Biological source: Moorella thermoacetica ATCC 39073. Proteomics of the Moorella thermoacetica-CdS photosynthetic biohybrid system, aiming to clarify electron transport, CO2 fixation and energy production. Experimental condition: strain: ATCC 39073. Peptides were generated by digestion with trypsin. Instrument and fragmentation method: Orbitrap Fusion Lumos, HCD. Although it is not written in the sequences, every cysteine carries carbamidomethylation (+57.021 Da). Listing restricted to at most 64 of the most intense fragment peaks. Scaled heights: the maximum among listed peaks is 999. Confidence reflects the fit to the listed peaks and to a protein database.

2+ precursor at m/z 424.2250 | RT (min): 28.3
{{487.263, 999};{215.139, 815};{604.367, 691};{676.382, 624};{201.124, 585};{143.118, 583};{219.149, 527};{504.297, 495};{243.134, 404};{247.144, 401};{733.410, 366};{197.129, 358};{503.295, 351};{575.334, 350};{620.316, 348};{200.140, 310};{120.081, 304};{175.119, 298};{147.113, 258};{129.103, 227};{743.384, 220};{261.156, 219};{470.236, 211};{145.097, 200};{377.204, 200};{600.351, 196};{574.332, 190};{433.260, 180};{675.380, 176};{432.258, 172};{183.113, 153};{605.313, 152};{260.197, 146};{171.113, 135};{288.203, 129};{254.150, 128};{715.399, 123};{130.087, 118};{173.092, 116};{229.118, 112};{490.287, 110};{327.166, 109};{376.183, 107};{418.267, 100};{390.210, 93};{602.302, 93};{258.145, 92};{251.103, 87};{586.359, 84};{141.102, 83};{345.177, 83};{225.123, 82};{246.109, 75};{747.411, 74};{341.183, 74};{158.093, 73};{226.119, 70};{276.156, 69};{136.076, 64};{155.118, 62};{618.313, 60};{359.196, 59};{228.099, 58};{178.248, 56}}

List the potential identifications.
ELDLTEK - 0.99

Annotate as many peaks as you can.
147.113 = y1 | 276.156 = y2 | 377.204 = y3 | 490.287 = y4 | 605.313 = y5 | 243.134 = b2 | 129.103 = y1-H2O | 130.087 = y1-NH3 | 258.145 = y2-H2O | 359.196 = y3-H2O | 225.123 = b2-H2O | 215.139 = a2
Further peaks fit a co-eluting peptide: GITAASLGR (2+), giving 171.113 = b2 | 175.119 = y1 | 432.258 = y4 | 503.295 = y5 | 574.332 = y6 | 675.380 = y7